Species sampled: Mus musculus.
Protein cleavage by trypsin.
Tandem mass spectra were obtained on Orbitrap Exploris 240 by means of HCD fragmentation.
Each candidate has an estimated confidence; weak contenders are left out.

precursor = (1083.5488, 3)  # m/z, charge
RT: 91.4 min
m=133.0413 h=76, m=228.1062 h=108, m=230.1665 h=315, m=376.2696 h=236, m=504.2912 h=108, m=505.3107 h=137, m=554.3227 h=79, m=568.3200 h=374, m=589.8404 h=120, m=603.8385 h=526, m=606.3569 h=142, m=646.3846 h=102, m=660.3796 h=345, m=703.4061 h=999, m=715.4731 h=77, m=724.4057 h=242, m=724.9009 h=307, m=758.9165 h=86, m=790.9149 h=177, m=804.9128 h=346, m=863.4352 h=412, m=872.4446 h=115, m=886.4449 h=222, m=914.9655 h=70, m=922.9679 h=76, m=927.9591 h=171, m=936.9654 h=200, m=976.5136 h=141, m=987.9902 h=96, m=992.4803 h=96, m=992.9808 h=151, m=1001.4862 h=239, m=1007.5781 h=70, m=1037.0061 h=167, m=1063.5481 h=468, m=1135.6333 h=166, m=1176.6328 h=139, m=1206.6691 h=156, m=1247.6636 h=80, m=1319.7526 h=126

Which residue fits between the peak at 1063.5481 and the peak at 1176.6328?
The distance between the peaks is 113.0847, which fits the residue mass of leucine or isoleucine (L/I), 113.0841.

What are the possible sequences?
[+229.1629]-AGK[+229.1629]YEQAIQ[+0.9840]C[+57.0215]YTEAISLC[+57.0215]PTEK[+229.1629] (99%)

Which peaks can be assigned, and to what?
376.2696: y1+ | 505.3107: y2+ | 606.3569: y3+ | 703.4061: y4+ | 863.4352: y5+ | 976.5136: y6+ | 1063.5481: y7+ | 1176.6328: y8+ | 1247.6636: y9+ | 715.4731: b3+ | 1007.5781: b5+ | 504.2912: b5++ | 1135.6333: b6+ | 568.3200: b6++ | 1206.6691: b7+ | 603.8385: b7++ | 1319.7526: b8+ | 660.3796: b8++ | 724.9009: b9++ | 804.9128: b10++ | 886.4449: b11++ | 936.9654: b12++ | 1001.4862: b13++ | 1037.0061: b14++ | 927.9591: b12-H2O++ | 992.4803: b13-H2O++ | 992.9808: b13-NH3++ | 133.0413: immonium C(cam) | 230.1665: intact tag

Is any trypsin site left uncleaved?
1, located after K3.

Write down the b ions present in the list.
b3, b5, b6, b7, b8, b9, b10, b11, b12, b13 and b14.

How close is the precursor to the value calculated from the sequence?
A theoretical m/z of 1083.5644 puts the error at -14.4 ppm.

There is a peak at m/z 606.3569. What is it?
The signal at m/z 606.3569 corresponds to y3+, namely the last 3 residues (TEK), charge 1+.